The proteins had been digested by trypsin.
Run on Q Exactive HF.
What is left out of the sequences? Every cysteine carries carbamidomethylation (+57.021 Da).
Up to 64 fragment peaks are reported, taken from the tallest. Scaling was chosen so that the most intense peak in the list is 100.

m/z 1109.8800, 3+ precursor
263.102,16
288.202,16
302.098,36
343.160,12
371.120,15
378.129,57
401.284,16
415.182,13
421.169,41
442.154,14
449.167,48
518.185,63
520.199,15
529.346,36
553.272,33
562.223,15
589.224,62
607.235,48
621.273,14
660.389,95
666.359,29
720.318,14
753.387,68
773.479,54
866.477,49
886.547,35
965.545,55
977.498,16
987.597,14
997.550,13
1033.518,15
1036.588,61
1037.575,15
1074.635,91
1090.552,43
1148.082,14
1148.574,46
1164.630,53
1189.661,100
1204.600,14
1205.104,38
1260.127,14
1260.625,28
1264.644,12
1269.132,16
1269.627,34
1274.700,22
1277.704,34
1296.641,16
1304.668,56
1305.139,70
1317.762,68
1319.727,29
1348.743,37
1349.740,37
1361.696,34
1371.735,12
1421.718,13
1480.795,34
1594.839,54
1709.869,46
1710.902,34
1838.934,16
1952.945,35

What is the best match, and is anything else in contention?
SAFDDAIAELDNLNEDNYKDSTLIMQLLR (0.90)

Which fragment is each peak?
int. FD 263.102
y2 288.202
int. DDA 302.098
int. LDN 343.160
int. FDD 378.129
y3 401.284
int. DDAI 415.182
b4 421.169
int. AFDD 449.167
b5-H2O 518.185
y4 529.346
b6-H2O 589.224
b6 607.235
y5 660.389
b7 720.318
y6 773.479
y7 886.547
y8 987.597
y17^2 1033.518
y9 1074.635
y18^2 1090.552
y19^2 1148.082
y10 1189.661
y20^2 1204.600
y20^2 iso1 1205.104
y21-H2O^2 1260.127
y21-NH3^2 1260.625
y21^2 1269.132
y21^2 iso1 1269.627
y22^2 1304.668
y11 1317.762
y12 1480.795
y13 1594.839
y14 1709.869
y15 1838.934
y16 1952.945

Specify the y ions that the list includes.
y2, y3, y4, y5, y6, y7, y8, y9, y10, y11, y12, y13, y14, y15, y16, y17, y18, y19, y20, y21 and y22.